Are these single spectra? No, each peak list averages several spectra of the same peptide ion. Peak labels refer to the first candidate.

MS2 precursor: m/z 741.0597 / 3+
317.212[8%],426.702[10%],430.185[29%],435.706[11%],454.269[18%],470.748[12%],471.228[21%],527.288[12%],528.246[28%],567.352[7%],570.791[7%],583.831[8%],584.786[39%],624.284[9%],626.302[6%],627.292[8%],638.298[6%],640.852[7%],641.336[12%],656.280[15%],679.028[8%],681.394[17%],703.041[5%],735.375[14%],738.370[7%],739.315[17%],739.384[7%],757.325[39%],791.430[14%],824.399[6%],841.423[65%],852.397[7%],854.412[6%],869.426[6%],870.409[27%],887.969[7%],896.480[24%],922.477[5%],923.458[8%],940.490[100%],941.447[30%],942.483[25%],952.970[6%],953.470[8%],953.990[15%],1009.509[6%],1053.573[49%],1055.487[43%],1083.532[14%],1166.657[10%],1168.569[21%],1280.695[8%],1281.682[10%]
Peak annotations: 317.21 = y3+ | 454.27 = y4+ | 567.35 = y5+ | 681.39 = y6+ | 841.42 = y7+ | 940.49 = y8+ | 470.75 = y8++ | 1053.57 = y9+ | 527.29 = y9++ | 1166.66 = y10+ | 583.83 = y10++ | 1280.70 = y11+ | 640.85 = y11++ | 896.48 = y16++ | 953.99 = y17++ | 679.03 = y18+++ | 430.19 = b4+ | 656.28 = b6+ | 757.33 = b7+ | 870.41 = b8+ | 435.71 = b8++ | 941.45 = b9+ | 471.23 = b9++ | 1055.49 = b10+ | 528.25 = b10++ | 1168.57 = b11+ | 584.79 = b11++ | 641.34 = b12++ | 952.97 = b17++ | 1009.51 = b18++ | 824.40 = y7-NH3+ | 887.97 = y16-NH3++ | 739.32 = b7-H2O+ | 852.40 = b8-H2O+ | 426.70 = b8-H2O++ | 735.38 = precursor-NH3+++ | 626.30 = internal PETLAN | 953.47 = b17++ 13C | 1281.68 = y11+ 13C
Candidate peptides: {"DAKDPETLANLIVC[Carbamidomethyl]NLHLGK": "99%"}
Modified residues: carbamidomethylation on C14; Chemical formula: C96H161N27O31S; Monoisotopic mass: 2220.1573 Da; Explained intensity: 86%; Bond coverage: 16 of 19

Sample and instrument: Taxon: Zea mays. Ion dissociation was performed by CID.